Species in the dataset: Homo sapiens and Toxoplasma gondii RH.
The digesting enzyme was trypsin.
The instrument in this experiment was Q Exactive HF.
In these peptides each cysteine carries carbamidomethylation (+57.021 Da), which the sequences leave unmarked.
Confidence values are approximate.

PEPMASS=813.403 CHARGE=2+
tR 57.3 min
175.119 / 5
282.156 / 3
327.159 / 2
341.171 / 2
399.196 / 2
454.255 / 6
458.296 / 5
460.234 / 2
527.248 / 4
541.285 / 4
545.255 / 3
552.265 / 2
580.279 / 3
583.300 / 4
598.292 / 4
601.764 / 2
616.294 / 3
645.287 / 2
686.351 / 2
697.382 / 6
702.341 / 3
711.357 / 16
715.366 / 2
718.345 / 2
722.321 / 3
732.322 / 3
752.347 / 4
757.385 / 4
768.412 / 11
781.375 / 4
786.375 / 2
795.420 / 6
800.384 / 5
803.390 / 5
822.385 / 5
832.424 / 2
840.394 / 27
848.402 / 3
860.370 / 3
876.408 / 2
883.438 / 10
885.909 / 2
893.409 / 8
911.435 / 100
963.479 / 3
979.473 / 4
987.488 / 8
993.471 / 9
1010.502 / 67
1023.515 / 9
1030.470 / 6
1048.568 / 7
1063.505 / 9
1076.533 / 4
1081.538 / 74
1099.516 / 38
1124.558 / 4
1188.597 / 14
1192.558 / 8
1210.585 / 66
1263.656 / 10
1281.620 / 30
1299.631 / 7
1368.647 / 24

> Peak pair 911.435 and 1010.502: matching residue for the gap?
It works out to 99.067, which fits valine (V) (residue mass 99.068).

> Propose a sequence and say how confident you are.
GSLSAEAVAEQEAAHR
Confidence: near certain

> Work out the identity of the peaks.
175.12 = y1, 454.26 = y4, 583.30 = y5, 711.36 = y6, 840.39 = y7, 911.44 = y8, 1010.50 = y9, 1081.54 = y10, 1210.59 = y11, 1281.62 = y12, 1368.65 = y13, 545.26 = b6, 616.29 = b7, 715.37 = b8, 822.39 = y7-H2O, 993.47 = y9-NH3, 1192.56 = y11-H2O, 527.25 = b6-H2O, 598.29 = b7-H2O

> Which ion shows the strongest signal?
The peak at m/z 911.435 comes from y8, that is, the last 8 residues (AEQEAAHR), charge 1+.

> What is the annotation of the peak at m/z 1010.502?
Ion y9 is the peak at m/z 1010.502: the last 9 residues (VAEQEAAHR), charge 1+.